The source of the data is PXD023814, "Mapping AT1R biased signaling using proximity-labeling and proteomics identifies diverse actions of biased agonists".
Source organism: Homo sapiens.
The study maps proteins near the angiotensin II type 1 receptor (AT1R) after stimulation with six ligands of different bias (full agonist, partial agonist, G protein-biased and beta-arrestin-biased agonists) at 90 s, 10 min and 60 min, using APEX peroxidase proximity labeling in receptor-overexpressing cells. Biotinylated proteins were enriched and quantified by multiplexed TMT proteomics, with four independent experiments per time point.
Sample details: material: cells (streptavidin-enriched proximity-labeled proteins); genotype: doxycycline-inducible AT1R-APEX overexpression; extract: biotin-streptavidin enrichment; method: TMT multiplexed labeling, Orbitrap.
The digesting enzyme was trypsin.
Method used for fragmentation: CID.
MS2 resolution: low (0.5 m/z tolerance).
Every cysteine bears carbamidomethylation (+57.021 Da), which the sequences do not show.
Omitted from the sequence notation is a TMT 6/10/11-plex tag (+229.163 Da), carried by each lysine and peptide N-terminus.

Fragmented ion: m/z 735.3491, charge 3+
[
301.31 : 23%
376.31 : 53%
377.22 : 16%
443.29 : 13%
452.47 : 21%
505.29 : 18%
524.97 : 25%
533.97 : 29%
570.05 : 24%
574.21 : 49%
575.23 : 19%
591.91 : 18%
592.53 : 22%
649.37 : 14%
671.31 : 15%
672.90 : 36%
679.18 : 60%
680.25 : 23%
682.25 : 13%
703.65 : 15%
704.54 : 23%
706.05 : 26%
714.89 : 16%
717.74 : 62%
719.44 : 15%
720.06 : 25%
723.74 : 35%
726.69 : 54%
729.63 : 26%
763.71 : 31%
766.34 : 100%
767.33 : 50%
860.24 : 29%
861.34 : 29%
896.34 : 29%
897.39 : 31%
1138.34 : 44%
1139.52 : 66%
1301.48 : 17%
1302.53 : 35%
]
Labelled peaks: y1 +K at 376.31, y2 +E at 505.29, y4 +SS at 679.18, y5 +S at 766.34, y6 2+ +H at 452.47, y7 2+ +Y at 533.97, y9 2+ +YD at 672.90, b5 at 860.24, b7 +YD at 1138.34, b7 2+ at 570.05, b8 +Y at 1301.48, b9 2+ +H at 720.06, b10 2+ +S at 763.71, y1 isotope at 377.22, y4 isotope at 680.25, y5 isotope at 767.33
Best match: HQYSDYDYHSSSEK
Confidence: 99%
Elemental formula: C91[13C]8H140N22[15N]2O33 | Precursor mass error: +1.4 ppm | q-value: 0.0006 | Source protein: Tight junction protein 2 (TJP2, Q9UDY2)